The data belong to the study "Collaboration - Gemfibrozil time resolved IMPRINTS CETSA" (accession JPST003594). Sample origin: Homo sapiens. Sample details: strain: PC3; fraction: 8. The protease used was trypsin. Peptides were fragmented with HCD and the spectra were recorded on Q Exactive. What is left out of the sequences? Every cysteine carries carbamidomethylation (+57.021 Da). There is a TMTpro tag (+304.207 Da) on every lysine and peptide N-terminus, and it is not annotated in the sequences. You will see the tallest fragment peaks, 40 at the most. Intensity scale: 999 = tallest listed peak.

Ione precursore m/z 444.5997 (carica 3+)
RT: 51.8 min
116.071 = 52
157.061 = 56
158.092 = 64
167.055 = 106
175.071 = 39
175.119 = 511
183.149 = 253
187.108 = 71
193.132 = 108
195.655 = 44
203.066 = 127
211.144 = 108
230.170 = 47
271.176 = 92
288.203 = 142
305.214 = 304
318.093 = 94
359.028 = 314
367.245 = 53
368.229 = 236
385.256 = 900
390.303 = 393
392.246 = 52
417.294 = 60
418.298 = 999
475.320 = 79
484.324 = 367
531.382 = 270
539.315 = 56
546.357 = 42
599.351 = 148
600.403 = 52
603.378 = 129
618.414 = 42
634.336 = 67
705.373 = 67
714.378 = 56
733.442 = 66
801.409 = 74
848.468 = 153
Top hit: ILSDDVPIR - 0.99
Formula: C53[13C]7H103N13[15N]2O18
Theoretical neutral mass: 1330.7781 Da
Mass error: -0.6 ppm
Backbone bonds with an ion: 8 of 8
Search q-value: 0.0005
Measured neutral mass: 1330.777 Da
Order taken from the database: none
Ions assigned:
* 158.09 = y1-NH3
* 175.07 = internal SD-CO
* 175.12 = y1
* 183.15 = internal PI-CO
* 193.13 = y3^2
* 203.07 = internal SD
* 211.14 = internal PI
* 271.18 = y2-NH3
* 288.20 = y2
* 305.21 = intact tag
* 318.09 = internal SDD
* 367.25 = y3-H2O
* 368.23 = y3-NH3
* 385.26 = y3
* 390.30 = a1
* 418.30 = b1
* 484.32 = y4
* 531.38 = b2
* 599.35 = y5
* 600.40 = b3-H2O
* 618.41 = b3
* 714.38 = y6
* 733.44 = b4
* 801.41 = y7
* 848.47 = b5